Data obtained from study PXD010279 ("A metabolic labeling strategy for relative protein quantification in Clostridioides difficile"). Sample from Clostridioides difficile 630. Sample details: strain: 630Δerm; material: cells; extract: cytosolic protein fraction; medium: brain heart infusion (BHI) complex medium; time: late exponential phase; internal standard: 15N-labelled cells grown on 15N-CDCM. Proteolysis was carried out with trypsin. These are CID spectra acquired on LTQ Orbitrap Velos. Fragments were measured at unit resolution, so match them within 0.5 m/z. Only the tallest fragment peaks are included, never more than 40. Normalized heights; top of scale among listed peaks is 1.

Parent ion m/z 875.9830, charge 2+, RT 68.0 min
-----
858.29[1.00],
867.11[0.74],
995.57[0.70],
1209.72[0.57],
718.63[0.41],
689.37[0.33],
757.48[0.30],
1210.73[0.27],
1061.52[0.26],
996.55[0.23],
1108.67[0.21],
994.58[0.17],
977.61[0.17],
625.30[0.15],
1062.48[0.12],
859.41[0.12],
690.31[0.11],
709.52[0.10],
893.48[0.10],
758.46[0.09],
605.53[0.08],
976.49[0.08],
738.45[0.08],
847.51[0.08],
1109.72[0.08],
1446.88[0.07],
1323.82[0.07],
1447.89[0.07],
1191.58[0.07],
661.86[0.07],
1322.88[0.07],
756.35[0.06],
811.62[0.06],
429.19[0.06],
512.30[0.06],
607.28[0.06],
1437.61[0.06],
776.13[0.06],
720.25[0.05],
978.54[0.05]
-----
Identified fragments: 757.48 is y(7) | 995.57 is y(9) +HT | 1108.67 is y(10) +L | 1209.72 is y(11) +T | 605.53 is y(11)++ | 1322.88 is y(12) +I | 661.86 is y(12)++ | 718.63 is y(13)++ +L | 776.13 is y(14)++ +D | 811.62 is y(15)++ +A | 429.19 is b(4) | 756.35 is b(7) +ITL | 893.48 is b(8) +H | 994.58 is b(9) +T | 1446.88 is b(13) | 977.61 is y(9)-H2O | 1191.58 is y(11)-H2O | 709.52 is y(13)-H2O++ | 625.30 is b(6)-H2O | 738.45 is b(7)-H2O | 976.49 is b(9)-H2O | 867.11 is precursor-H2O++ | 758.46 is y(7) isotope | 996.55 is y(9) isotope | 1109.72 is y(10) isotope | 1210.73 is y(11) isotope | 1447.89 is b(13) isotope
Proposed sequence: EADLITLHTPLLEGTK, 0.99
Theoretical neutral mass: 1749.9513 Da
Precursor mass error: +0.1 ppm
Observed mass: 1749.951 Da
Order taken from the database: P10-E13, G14-K16